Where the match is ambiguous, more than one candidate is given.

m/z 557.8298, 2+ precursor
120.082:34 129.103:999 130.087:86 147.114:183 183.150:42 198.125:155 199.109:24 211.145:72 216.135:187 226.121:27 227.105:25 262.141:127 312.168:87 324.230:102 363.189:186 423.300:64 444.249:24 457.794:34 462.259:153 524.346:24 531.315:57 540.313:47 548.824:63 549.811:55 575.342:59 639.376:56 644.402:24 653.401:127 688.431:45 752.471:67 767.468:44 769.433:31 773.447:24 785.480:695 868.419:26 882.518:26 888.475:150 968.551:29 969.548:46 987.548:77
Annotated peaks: 147.114 is y1 +K, 262.141 is y2 +D, 363.189 is y3 +T, 462.259 is y4 +V, 575.342 is y5 +I, 688.431 is y6 +L, 785.480 is y7 +P, 540.313 is b6, 653.401 is b7 +I, 752.471 is b8 +V, 968.551 is b10 +TD, 129.103 is y1-H2O, 130.087 is y1-NH3, 444.249 is y4-H2O, 767.468 is y7-H2O, 312.168 is b4-H2O, 548.824 is parent-H2O++, 183.150 is PL-CO internal, 198.125 is SK-H2O internal, 211.145 is PL internal, 216.135 is SK internal, 324.230 is PLI internal, 423.300 is PLIV internal, 524.346 is PLIVT internal, 639.376 is PLIVTD internal
Proposed sequence: GGSKPLIVTDK
P(correct): 99%
Mods: none
Formula: C49H87N13O16
Mass error: +5.1 ppm
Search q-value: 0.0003
Protein: L-threonine dehydrogenase (C3Y92_00550, A0A4P6HFU0)
Measured neutral mass: 1113.645 Da
Order not fixed by the main ion series: G1-K4

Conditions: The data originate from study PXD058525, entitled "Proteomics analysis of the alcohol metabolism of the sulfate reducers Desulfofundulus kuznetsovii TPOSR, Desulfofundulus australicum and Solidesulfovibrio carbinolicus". Experimental condition: material: cells; genotype: wild type; treatment: electron donor: methanol; dose: 20 mM; medium: sulfate basal medium with cobalt and vitamin B12; time: mid-exponential phase. Enzymatic digestion was performed using trypsin. For these measurements the instrument was Orbitrap Exploris 480 and fragmentation was done by HCD.